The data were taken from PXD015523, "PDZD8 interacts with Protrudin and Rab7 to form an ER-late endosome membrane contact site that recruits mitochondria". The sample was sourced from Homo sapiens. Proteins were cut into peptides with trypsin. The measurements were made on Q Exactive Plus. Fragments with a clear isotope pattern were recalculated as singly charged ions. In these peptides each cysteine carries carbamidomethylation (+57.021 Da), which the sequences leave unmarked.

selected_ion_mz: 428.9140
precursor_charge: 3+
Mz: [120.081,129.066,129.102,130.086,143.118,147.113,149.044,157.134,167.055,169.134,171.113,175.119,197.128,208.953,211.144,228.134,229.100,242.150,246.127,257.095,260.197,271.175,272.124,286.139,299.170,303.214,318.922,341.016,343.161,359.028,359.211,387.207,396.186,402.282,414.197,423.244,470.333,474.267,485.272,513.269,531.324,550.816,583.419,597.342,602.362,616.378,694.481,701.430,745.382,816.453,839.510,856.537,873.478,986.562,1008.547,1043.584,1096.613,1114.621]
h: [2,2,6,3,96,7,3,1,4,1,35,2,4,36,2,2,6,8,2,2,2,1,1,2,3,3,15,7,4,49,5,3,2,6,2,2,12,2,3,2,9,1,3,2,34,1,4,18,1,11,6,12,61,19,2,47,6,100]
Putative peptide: GLAGLGDVAEVRK [99%]
Mods: none
Chemical formula: C55H97N17O18
Theoretical neutral mass: 1283.7197 Da
Bond coverage: 11 of 12
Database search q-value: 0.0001
Source protein: Glycogen phosphorylase, brain form (PYGB, P11216)
Residues: 18-30
Order not fixed by the main ion series: G1-L2
Peak identities: 1114.621: y11 | 143.118: a2 | 873.478: y8 | 1043.584: y10 | 171.113: b2 | 602.362: y5 | 986.562: y9 | 701.430: y6 | 816.453: y7 | 531.324: y4 | 242.150: b3 | 147.113: y1 | 402.282: y3 | 1096.613: y11-18 | 129.102: y1-18 | 343.161: GLGD internal | 485.272: y9-17^2 | 130.086: y1-17 | 299.170: b4 | 303.214: y2 | 286.139: LGD internal | 228.134: GLG internal | 129.066: AG internal | 271.175: a4 | 272.124: GDV internal